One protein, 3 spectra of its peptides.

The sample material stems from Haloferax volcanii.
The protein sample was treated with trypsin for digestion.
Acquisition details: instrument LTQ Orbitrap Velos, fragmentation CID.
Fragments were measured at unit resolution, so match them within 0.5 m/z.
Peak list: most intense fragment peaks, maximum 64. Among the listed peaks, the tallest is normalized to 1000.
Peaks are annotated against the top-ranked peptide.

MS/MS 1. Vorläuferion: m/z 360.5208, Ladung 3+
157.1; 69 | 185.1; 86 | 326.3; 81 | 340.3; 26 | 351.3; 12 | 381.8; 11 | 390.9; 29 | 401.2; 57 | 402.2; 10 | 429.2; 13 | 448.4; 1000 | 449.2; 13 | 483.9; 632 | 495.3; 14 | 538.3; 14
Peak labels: y7^2+ (448.4); y8^2+ (483.9); b2 (185.1); y5^2+ (326.3); y3 (401.2); y6^2+ (390.9); b6^2+ (340.3); y4 (538.3); b4 (429.2); y3 13C (402.2)
Best match: LADELHPER, almost certain

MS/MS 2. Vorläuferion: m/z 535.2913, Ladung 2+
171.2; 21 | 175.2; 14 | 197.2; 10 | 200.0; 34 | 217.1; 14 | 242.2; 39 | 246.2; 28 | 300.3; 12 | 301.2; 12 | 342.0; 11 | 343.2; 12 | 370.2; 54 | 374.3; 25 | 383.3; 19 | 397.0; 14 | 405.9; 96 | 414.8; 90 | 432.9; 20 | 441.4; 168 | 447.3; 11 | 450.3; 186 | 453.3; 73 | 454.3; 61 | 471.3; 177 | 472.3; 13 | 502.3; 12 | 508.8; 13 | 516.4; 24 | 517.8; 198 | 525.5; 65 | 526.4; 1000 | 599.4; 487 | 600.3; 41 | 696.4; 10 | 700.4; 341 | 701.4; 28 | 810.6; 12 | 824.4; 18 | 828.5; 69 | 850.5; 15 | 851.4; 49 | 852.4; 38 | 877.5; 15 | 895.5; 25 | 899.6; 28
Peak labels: parent-H2O^2+ (526.4); y5 (599.4); y6 (700.4); y8^2+ (450.3); b5 (471.3); y8-H2O^2+ (441.4); y7-H2O^2+ (405.9); y7^2+ (414.8); b5-H2O (453.3); y7 (828.5); b4 (370.2); y5 13C (600.3); b3 (242.2); y2 (246.2); y6 13C (701.4); y8 (899.6); b9 (895.5); y3 (374.3); b2 (171.2); b8 (824.4); b5 13C (472.3); y4 (502.3)
Best match: GLAQTPQQAR, almost certain

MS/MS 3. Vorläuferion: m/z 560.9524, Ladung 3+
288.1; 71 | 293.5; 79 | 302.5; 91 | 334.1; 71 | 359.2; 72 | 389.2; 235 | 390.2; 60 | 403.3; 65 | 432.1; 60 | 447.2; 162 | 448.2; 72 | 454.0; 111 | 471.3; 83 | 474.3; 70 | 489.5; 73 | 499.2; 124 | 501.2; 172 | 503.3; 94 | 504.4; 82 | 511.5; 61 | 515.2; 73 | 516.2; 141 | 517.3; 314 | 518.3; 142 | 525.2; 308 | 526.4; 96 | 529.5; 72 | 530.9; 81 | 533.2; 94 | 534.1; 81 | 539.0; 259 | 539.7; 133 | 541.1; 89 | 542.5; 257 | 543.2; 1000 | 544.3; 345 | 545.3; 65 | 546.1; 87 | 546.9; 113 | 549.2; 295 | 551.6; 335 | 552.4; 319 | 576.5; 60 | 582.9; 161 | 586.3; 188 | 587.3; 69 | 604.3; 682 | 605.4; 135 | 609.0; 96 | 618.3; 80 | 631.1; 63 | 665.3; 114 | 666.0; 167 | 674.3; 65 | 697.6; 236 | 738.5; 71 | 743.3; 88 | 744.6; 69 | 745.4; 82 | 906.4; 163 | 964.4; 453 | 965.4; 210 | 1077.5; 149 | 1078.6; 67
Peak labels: y5 (604.3); b9 (964.4); y4 (517.3); b13^2+ (697.6); y3 (389.2); b9 13C (965.4); y5-H2O (586.3); b4 (447.2); b11^2+ (582.9); b10 (1077.5); y4 13C (518.3); b5-H2O (516.2); b10^2+ (539.7); y4-H2O (499.2); y11-H2O^2+ (609.0); y2 (288.1); b3 (334.1); b10 13C (1078.6); y12^2+ (674.3); y3 13C (390.2)
Best match: YGILSAEDDISQTLR, almost certain

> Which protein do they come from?
Small ribosomal subunit protein uS4 (rps4, A0A558G966).

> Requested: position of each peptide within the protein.
YGILSAEDDISQTLR (82-96), GLAQTPQQAR (115-124), LADELHPER (162-170).

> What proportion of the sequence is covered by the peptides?
19% of the sequence (34 out of 175 residues).